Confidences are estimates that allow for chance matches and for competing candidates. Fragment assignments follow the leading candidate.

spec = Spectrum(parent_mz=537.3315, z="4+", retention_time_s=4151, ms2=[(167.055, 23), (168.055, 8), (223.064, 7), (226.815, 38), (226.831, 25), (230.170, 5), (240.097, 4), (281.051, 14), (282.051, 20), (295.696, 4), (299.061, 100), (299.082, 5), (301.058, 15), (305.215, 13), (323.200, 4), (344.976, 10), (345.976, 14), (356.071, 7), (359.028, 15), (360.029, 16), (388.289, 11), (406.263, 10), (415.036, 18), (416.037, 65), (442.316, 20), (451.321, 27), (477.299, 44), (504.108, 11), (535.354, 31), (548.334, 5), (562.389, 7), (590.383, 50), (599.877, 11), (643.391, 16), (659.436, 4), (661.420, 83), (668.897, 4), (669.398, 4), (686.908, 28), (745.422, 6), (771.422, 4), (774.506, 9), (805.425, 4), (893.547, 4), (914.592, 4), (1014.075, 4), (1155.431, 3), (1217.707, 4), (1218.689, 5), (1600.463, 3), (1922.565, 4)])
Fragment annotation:
451.321,y(1) +K[+304.2071]
442.316,y(2)^2 +K[+304.2071]
535.354,y(3)^2 +W
599.877,y(4)^2 +E
643.391,y(5)^2 +S
686.908,y(6)^2 +S
406.263,b(1) +[+304.2071]-T
477.299,b(2) +A
590.383,b(3) +I
661.420,b(4) +A
774.506,b(5) +L
562.389,a(3)
305.215,cleaved tag
Possible peptides: {"[+304.2071]-TAIALSSEWK[+304.2071]K[+304.2071]": "99%"}
Modified residues: a TMTpro tag on the N-terminus, a TMTpro tag on K10 and a TMTpro tag on K11; Molecular formula: C80[13C]21H167N17[15N]6O26; Precursor mass error: -0.5 ppm; Explained intensity: 41%; Residues whose order the peaks leave open: none

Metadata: The digestion used trypsin. Instrument used: Orbitrap Fusion Lumos.